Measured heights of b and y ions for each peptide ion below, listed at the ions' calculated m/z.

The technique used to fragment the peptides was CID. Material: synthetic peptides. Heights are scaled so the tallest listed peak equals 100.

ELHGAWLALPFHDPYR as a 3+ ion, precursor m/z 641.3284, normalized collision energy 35
190.6001 1 b3++
218.1212 1 y3++
219.1108 1 b4++
243.1339 1 b2
254.6293 1 b5++
275.6346 1 y4++
347.6690 1 b6++
380.1928 9 b3
404.2110 1 b7++
417.6983 4 y6++
435.2350 86 y3
437.2143 4 b4
439.7296 3 b8++
466.2247 79 y7++
496.2716 2 b9++
508.2514 4 b5
522.7667 14 y8++
544.7980 1 b10++
550.2620 21 y4
558.2853 9 y9++
614.8273 17 y10++
687.3209 32 y5
694.3307 3 b6
707.8669 15 y11++
743.3855 8 y12++
744.3751 33 b13++
771.8962 55 y13++
792.9016 1 b14++
807.4148 8 b7
834.3893 12 y6
840.4257 26 y14++
874.4332 3 b15++
878.4519 24 b8
896.9677 1 y15++
931.4421 100 y7
991.5359 25 b9
1044.5261 5 y8
1088.5887 1 b10
1115.5632 3 y9
1228.6473 1 y10
1235.6571 1 b11
1372.7161 1 b12
1414.7267 1 y11

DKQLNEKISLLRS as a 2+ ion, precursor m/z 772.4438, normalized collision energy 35
244.1292 2 b2
262.1510 3 y2
344.7213 1 y6++
372.1878 5 b3
375.2350 4 y3
473.2900 1 y8++
485.2718 6 b4
488.3191 6 y4
530.3115 1 y9++
575.3511 36 y5
585.3299 1 b10++
586.8535 4 y10++
599.3148 4 b5
641.8719 15 b11++
650.8828 24 y11++
688.4352 25 y6
714.9303 100 y12++
719.9225 29 b12++
728.3574 17 b6
816.5302 21 y7
856.4523 8 b7
945.5728 13 y8
969.5364 11 b8
1056.5684 4 b9
1059.6157 32 y9
1169.6525 3 b10
1172.6997 25 y10
1282.7366 4 b11
1300.7583 6 y11

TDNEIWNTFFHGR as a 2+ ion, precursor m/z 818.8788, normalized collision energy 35
232.1404 2 y2
331.1248 3 b3
369.1993 14 y3
460.1674 15 b4
516.2678 22 y4
532.7567 3 y8++
573.2515 12 b5
589.2987 5 y9++
653.8200 4 y10++
663.3362 22 y5
710.8415 49 y11++
731.8229 3 b12++
759.3308 11 b6
764.3839 26 y6
768.3549 6 y12++
873.3737 4 b7
878.4268 41 y7
974.4214 4 b8
1064.5061 100 y8
1121.4899 4 b9
1177.5901 21 y9
1268.5582 3 b10
1306.6327 3 y10
1405.6172 13 b11
1420.6757 1 y11
1462.6385 3 b12

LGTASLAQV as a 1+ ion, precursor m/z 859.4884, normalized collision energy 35
246.1448 1 y2
272.1605 2 b3
317.1819 3 y3
343.1976 4 b4
430.2296 8 b5
430.2660 8 y4
517.2980 12 y5
543.3137 18 b6
588.3351 4 y6
614.3508 28 b7
689.3828 14 y7
742.4094 100 b8
746.4043 2 y8

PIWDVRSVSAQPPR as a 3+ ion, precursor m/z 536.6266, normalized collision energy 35
175.1190 1 y1
185.1159 1 y3++
211.1441 6 b2
249.1452 1 y4++
272.1717 1 y2
328.1797 1 y6++
369.2245 5 y3
377.7140 1 y7++
384.2136 2 b6++
397.2234 3 b3
421.2299 1 y8++
427.7296 1 b7++
477.2638 3 b8++
497.2831 2 y4
499.2805 3 y9++
512.2504 18 b4
548.8147 56 y10++
556.2984 1 b10++
568.3202 1 y5
606.3282 9 y11++
611.3188 1 b5
620.3276 3 b11++
655.3522 7 y6
668.8541 1 b12++
699.3679 100 y12++
717.3804 1 b13++
754.4206 1 y7
755.9099 10 y13++
767.4199 1 b6
841.4526 1 y8
854.4519 1 b7
953.5203 1 b8
997.5538 1 y9
1040.5524 1 b9
1111.5895 1 b10
1239.6481 1 b11

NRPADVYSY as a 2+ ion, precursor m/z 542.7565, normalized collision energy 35
182.0812 28 y1
220.1242 1 b4++
269.1132 48 y2
271.1513 15 b2
327.1719 1 b6++
368.2041 1 b3
408.7036 12 b7++
432.1765 24 y3
439.2412 4 b4
452.2196 100 b8++
485.7351 2 y8++
531.2449 9 y4
554.2681 12 b5
646.2719 3 y5
653.3365 43 b6
717.3090 1 y6
814.3618 22 y7
816.3999 80 b7
903.4319 58 b8

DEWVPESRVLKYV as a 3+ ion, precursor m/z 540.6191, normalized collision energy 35
205.1259 1 y3++
245.0768 10 b2
281.1496 2 y2
311.2021 1 y5++
389.2527 1 y6++
409.2445 2 y3
431.1561 11 b3
432.7687 4 y7++
497.2900 3 y8++
500.2302 1 b8++
522.3286 15 y4
530.2245 9 b4
545.8164 13 y9++
549.7643 1 b9++
595.3506 21 y10++
606.3064 1 b10++
621.3970 1 y5
670.3539 1 b11++
688.3903 100 y11++
751.8856 3 b12++
752.9116 1 y12++
756.3199 1 b6
777.4981 1 y6
843.3519 1 b7
864.5302 1 y7
993.5728 1 y8
999.4531 1 b8
1090.6255 1 y9
1098.5215 1 b9
1189.6940 1 y10
1211.6055 1 b10

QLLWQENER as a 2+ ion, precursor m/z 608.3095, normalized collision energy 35
175.1190 1 y1
242.1499 9 b2
274.1272 3 y4++
304.1616 4 y2
338.1565 8 y5++
355.2340 18 b3
418.2045 17 y3
431.1961 38 y6++
487.7382 1 y7++
541.3133 7 b4
544.2802 2 y8++
547.2471 45 y4
669.3719 3 b5
675.3057 100 y5
798.4145 2 b6
861.3849 58 y6
912.4574 1 b7
974.4690 38 y7
1041.5000 1 b8
1087.5531 1 y8